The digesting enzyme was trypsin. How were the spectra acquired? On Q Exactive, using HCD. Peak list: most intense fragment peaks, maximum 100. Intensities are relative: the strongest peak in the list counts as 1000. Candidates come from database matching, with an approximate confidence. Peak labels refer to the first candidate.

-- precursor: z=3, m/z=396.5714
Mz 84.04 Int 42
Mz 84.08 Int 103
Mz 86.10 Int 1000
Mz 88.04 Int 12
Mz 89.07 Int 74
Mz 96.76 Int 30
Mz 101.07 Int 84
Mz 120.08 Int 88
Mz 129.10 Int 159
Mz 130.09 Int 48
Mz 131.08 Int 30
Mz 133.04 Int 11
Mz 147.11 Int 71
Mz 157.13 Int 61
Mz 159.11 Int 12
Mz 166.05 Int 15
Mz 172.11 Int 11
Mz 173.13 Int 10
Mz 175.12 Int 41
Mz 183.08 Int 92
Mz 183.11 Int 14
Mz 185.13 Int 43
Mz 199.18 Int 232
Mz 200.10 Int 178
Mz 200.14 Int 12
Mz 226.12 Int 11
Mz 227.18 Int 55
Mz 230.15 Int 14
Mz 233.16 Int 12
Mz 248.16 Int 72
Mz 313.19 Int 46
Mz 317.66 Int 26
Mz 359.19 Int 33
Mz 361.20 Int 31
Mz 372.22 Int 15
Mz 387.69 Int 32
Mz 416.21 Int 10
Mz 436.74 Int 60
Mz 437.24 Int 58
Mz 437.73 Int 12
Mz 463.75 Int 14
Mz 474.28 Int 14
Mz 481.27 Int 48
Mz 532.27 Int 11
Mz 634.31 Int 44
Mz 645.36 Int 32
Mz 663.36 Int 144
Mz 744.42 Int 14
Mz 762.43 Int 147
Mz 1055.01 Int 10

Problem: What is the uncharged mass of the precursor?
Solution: Take the m/z, subtract 1.00728, multiply what remains by 3, and you get 1186.692 Da.

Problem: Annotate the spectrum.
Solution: 86.10 [imm(L/I)], 199.18 [a2+], 200.10 [internal AQ], 129.10 [y1-H2O+], 762.43 [y7+], 663.36 [y6+], 84.08 [imm(K-NH3)], 101.07 [imm(Q)], 248.16 [y2+], 147.11 [y1+], 157.13 [internal LA-CO], 436.74 [y8-H2O++], 437.24 [y8-NH3++], 227.18 [b2+], 481.27 [y9++], 130.09 [y1-NH3+], 313.19 [internal LAQ], 185.13 [internal LA], 84.04 [imm(E-H2O)], 359.19 [y3-H2O+], 645.36 [y6-H2O+], 230.15 [y2-H2O+], 172.11 [internal AQ-CO], 416.21 [internal GTKE]

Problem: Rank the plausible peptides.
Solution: ILAQVGTKETK - 0.99

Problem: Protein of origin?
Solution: Solute carrier family 25 member 43 (TRIADDRAFT_36034, B3RW99, Trichoplax adhaerens), residues 38 to 48.